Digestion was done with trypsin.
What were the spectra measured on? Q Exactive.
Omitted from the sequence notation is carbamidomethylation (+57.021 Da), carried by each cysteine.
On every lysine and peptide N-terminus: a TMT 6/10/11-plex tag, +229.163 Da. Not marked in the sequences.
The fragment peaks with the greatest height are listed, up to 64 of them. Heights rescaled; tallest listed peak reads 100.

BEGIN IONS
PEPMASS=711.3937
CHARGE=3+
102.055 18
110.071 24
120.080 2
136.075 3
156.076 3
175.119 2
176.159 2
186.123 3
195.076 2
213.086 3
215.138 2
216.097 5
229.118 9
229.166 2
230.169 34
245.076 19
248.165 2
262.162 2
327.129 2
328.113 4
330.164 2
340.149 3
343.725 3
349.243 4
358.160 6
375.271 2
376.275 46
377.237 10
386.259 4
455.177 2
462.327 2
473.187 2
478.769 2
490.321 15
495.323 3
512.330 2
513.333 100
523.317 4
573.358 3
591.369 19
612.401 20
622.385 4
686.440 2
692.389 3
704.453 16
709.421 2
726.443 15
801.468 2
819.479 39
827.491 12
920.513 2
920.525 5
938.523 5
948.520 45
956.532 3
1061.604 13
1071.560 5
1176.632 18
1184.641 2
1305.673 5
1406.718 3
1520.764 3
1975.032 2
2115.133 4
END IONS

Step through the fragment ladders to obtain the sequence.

In neutral form, the 3+ precursor at m/z 711.3937 has a mass of 2131.159 Da.

y ladder from the C-terminus, baseline water + proton = 19.018:
y1 376.275: +357.257 = K(+229.16)
y2 513.333: +137.058 = H
y3 612.401: +99.068 = V
y4 726.443: +114.042 = N
y5 827.491: +101.048 = T
y6 956.532: +129.041 = E
y7 1071.560: +115.028 = D
y8 1184.641: +113.081 = L/I
Spacing between the final y ion and MH+: 947.53 = a gap, left open

Reading from the N-terminal end, the b series starts at a proton (1.007):
b1 377.237: +376.230 = F with the terminal +229.16
b2 490.321: +113.084 = L/I
b3 591.369: +101.048 = T
b4 704.453: +113.084 = L/I
b5 819.479: +115.026 = D
b6 948.520: +129.041 = E
b7 1061.604: +113.084 = L/I
b8 1176.632: +115.028 = D
b9 1305.673: +129.041 = E
b10 1406.718: +101.045 = T
b11 1520.764: +114.046 = N
MH+ minus water minus the last b ion: 593.39 = a gap, left open

FLTLDELDETNVHK matches; calculated mass 2131.157 Da. The steps do not tell L from I, so the letters chosen there are not shown by the ladders.

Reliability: 0.99
Fragment matches:
m/z 102.055: imm. E
m/z 110.071: imm. H
m/z 120.080: imm. F
m/z 215.138: internal-LT
m/z 216.097: internal-TN
m/z 229.118: internal-LD
m/z 230.169: cleaved tag
m/z 245.076: internal-DE
m/z 330.164: internal-TLD
m/z 340.149: internal-LDE-H2O
m/z 349.243: a1
m/z 358.160: internal-LDE
m/z 376.275: y1
m/z 377.237: b1
m/z 462.327: a2
m/z 473.187: internal-DELD
m/z 478.769: y6²⁺
m/z 490.321: b2
m/z 495.323: y2-H2O
m/z 513.333: y2
m/z 573.358: b3-H2O
m/z 591.369: b3
m/z 612.401: y3
m/z 686.440: b4-H2O
m/z 704.453: b4
m/z 709.421: y4-NH3
m/z 726.443: y4
m/z 801.468: b5-H2O
m/z 819.479: b5
m/z 827.491: y5
m/z 920.525: a6
m/z 938.523: y6-H2O
m/z 948.520: b6
m/z 956.532: y6
m/z 1061.604: b7
m/z 1071.560: y7
m/z 1176.632: b8
m/z 1184.641: y8
m/z 1305.673: b9
m/z 1406.718: b10
m/z 1520.764: b11